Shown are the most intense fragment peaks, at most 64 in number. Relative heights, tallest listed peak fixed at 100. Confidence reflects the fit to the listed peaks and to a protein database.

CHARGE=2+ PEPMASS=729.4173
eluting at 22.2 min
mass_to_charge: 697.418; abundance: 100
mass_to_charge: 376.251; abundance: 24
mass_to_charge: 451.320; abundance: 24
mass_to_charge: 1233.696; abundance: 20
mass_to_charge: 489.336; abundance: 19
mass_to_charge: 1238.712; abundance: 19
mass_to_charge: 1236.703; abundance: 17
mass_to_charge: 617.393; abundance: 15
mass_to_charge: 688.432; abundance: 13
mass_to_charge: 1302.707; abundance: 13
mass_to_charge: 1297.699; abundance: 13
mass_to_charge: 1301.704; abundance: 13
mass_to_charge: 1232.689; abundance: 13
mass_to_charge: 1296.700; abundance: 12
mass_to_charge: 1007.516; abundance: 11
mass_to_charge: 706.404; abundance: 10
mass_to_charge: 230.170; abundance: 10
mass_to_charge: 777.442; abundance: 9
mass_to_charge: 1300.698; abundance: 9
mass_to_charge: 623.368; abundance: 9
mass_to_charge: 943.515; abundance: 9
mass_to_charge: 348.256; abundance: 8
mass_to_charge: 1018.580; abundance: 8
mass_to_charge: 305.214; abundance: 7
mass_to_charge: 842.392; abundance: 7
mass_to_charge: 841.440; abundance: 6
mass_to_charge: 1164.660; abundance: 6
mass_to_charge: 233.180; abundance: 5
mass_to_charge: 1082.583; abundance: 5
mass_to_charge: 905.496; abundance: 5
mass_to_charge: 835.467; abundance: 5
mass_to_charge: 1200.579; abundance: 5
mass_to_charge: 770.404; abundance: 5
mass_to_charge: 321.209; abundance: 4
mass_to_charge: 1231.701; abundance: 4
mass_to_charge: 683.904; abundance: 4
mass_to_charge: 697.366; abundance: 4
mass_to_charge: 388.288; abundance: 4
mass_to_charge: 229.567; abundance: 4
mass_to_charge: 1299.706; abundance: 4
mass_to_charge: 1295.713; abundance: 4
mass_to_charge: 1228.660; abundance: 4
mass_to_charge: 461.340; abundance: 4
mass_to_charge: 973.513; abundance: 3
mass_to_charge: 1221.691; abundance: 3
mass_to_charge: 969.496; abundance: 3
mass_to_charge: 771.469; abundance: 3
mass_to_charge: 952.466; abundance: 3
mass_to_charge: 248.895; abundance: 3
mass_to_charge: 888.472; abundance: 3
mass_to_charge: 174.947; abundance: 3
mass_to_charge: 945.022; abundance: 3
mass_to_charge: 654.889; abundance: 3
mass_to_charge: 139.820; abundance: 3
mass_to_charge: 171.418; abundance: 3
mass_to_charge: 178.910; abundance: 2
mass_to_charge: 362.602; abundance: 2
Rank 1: [+304.2071]-AIQAM[+15.9949]GDK[+304.2071]
Match confidence: 99%
PTMs: a TMTpro tag on the N-terminus, oxidation on M5 and a TMTpro tag on K8
Monoisotopic mass: 1456.8205 Da
Backbone bonds with an ion: 6 of 7
Source protein: Propionyl-CoA carboxylase alpha chain, mitochondrial (Pcca, Q91ZA3)
Protein positions: 166-173
Organism: Mus musculus
Measured neutral mass: 1456.820 Da
Specificity: one end was not made by the enzyme
Order not shown by the fragments: G6-D7
Annotation:
451.320,y1 +K[+304.2071]
623.368,y3 +GD
770.404,y4 +M[+15.9949]
841.440,y5 +A
969.496,y6 +Q
1082.583,y7 +I
376.251,b1 +[+304.2071]-A
489.336,b2 +I
617.393,b3 +Q
688.432,b4 +A
835.467,b5 +M[+15.9949]
1007.516,b7 +GD
706.404,y4-CH4SO
777.442,y5-CH4SO
905.496,y6-CH4SO
952.466,y6-NH3
1018.580,y7-CH4SO
771.469,b5-CH4SO
943.515,b7-CH4SO
348.256,a1
461.340,a2
697.418,prec-CH4SO++
305.214,whole tag

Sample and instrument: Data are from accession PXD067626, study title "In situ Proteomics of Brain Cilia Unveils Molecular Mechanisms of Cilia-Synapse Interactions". Sample origin: Mus musculus. Sample conditions: extract: streptavidin-enriched biotinylated proteins; fraction: fraction 6. enzyme=trypsin. The spectra were recorded with HCD fragmentation.